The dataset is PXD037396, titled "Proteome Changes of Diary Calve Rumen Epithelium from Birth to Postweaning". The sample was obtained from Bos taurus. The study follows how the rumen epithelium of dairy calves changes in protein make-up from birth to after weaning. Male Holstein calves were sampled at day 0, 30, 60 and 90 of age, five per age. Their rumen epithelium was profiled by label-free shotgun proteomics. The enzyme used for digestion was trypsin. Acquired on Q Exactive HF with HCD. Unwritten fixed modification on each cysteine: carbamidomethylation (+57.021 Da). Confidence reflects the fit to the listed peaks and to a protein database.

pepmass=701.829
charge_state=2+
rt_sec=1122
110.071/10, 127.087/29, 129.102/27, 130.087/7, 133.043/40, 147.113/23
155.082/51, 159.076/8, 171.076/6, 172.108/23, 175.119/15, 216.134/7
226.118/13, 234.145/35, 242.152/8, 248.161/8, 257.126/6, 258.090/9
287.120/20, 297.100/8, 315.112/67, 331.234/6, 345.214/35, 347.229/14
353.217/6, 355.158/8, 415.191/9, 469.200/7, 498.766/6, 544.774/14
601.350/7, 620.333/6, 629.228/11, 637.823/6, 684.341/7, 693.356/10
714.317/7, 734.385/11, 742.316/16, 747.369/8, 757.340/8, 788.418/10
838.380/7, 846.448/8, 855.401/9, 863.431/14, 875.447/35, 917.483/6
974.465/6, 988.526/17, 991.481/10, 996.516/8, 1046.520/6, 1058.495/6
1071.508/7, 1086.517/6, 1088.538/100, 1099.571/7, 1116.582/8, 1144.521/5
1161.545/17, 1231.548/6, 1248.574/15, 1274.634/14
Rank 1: GPCPQENCIISK
Assignment confidence: almost certain
PTMs: only the fixed ones
Elemental formula: C57H95N17O20S2
Theoretical neutral mass: 1401.6381 Da
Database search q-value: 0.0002
Organism: Bos taurus
Neutral mass: 1401.643 Da
Order taken from the database: G1-P2, N7-I9
Interpreted peaks:
127.087 a2
129.102 y1-H2O
130.087 y1-NH3
133.043 imm(C(cam))
147.113 y1
155.082 b2
216.134 y2-H2O
226.118 internal PQ
234.145 y2
258.090 internal PC
287.120 a3
297.100 b3-H2O
315.112 b3
347.229 y3
544.774 y9++
734.385 y6
742.316 internal PQENCI
863.431 y7
974.465 y8-NH3
991.481 y8
1071.508 y9-NH3
1088.538 y9
1231.548 y10-NH3
1248.574 y10
Apparently also in the isolation window: TGQQLSSDQLPTK (2+), giving b2 159.076, y2 248.161, y3 345.214, b4 415.191, y7 788.418, y8 875.447, y9 988.526